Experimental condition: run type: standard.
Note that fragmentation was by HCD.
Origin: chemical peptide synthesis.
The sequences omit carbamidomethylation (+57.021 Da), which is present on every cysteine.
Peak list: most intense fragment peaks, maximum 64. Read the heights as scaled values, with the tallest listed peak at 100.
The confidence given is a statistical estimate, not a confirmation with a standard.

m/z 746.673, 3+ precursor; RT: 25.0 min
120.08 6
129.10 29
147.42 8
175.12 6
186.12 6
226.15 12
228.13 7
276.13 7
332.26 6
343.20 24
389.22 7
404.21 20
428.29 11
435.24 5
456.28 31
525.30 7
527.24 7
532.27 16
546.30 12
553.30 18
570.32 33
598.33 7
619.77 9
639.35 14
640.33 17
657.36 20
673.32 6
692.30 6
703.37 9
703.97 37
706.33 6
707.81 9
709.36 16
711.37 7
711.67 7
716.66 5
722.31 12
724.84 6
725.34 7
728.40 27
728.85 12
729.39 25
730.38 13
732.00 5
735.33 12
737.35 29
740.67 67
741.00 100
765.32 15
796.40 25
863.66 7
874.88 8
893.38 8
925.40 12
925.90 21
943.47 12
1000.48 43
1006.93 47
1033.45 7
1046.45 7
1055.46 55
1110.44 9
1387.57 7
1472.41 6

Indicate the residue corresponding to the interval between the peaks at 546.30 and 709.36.
Difference 163.06, in line with tyrosine (Y) (residue mass 163.06).

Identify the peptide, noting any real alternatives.
#1 KPYTCDQCGKGFSYGSNLR | confident, 99%

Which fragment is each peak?
175.12 y1+ +R, 546.30 y5+, 709.36 y6+ +Y, 796.40 y7+ +S, 943.47 y8+ +F, 1000.48 y9+ +G, 673.32 y12++ +CGK, 737.35 y13++ +Q, 874.88 y15++ +CD, 925.40 y16++ +T, 1006.93 y17++ +Y, 1055.46 y18++ +P, 703.97 y18+++, 226.15 b2+ +KP, 389.22 b3+ +Y, 765.32 b6+ +TCD, 893.38 b7+ +Q, 1110.44 b9+ +CG, 619.77 b10++ +K, 1046.45 y18-H2O++, 740.67 p-H2O+++, 741.00 p-NH3+++, 186.12 GK internal, 228.13 NL internal, 120.08 immonium F, 925.90 y16++ isotope